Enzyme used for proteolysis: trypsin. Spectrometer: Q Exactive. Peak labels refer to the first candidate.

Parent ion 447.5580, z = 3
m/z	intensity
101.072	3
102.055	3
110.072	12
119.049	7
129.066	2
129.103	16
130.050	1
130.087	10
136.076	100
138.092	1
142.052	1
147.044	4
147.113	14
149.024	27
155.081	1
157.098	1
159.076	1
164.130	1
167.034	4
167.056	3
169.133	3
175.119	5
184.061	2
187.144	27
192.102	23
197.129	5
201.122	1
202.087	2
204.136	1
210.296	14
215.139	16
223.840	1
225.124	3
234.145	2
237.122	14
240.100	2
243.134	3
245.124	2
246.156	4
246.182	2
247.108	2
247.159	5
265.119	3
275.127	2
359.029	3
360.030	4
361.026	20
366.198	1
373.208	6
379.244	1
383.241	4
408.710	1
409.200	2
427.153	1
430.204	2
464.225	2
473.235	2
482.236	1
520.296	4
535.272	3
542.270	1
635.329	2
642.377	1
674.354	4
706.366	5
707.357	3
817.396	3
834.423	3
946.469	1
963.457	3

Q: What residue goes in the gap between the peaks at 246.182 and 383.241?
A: Spacing 137.059 -> histidine (H), residue mass 137.059.

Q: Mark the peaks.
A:
immonium Q 101.072
immonium E 102.055
immonium H 110.072
y1-H2O+ 129.103
y1-NH3+ 130.087
immonium Y 136.076
y1+ 147.113
int(TL-CO) 187.144
int(TL-H2O) 197.129
int(TL) 215.139
int(LE-H2O) 225.124
a2+ 237.122
int(LE) 243.134
y2+ 246.182
b2-H2O+ 247.108
b2+ 265.119
int(HH) 275.127
y3+ 383.241
y7-H2O++ 408.710
y7-NH3++ 409.200
y8-H2O++ 473.235
y8++ 482.236
y4+ 520.296
y5+ 635.329
y6+ 706.366
y7-NH3+ 817.396
y7+ 834.423

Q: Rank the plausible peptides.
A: YTLEQADHHVK [very strong]

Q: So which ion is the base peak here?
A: The peak at m/z 136.076 belongs to immonium Y, i.e. the immonium ion of tyrosine.

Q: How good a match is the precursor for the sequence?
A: Against the calculated m/z of 447.5580, the error is +0.1 ppm.